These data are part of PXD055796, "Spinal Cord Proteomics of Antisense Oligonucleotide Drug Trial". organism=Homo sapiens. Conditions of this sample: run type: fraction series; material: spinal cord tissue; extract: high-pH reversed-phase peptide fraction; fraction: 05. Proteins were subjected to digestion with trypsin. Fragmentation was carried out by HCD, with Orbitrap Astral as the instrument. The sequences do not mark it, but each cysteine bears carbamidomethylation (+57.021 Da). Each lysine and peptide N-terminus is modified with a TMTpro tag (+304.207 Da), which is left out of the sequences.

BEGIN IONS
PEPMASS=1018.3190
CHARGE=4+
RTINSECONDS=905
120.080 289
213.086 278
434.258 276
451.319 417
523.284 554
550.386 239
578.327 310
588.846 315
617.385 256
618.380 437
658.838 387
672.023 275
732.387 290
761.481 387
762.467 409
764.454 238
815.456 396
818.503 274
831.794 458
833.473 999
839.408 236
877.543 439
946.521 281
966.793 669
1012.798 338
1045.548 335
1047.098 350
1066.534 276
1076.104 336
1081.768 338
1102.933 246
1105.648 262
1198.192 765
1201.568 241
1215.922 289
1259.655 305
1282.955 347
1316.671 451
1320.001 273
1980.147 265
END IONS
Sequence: ELASQPDVDGFLVGGASLKPEFVDIINAKQ (0.90)
Modifications: only the fixed ones; Elemental formula: C166[13C]21H300N38[15N]6O55; Precursor error: -2.2 ppm; Matched intensity: 36%; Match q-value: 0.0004; Protein match: Triosephosphate isomerase (TPI1, P60174); Species: Homo sapiens; Observed mass: 4069.247 Da; Residues whose order the peaks leave open: L2-A3, S4-Q5, P6-D7, V8-D9, F11-V13, G14-V23, D24-I25, N27-Q30
Peak labels:
* 120.080 = immonium F
* 434.258 = b1
* 618.380 = b3
* 764.454 = y4
* 815.456 = b5-H2O
* 833.473 = b5
* 877.543 = y5
* 1045.548 = b7
* 1105.648 = y7
* 1198.192 = y17 2+
* 1259.655 = b9
* 1316.671 = b10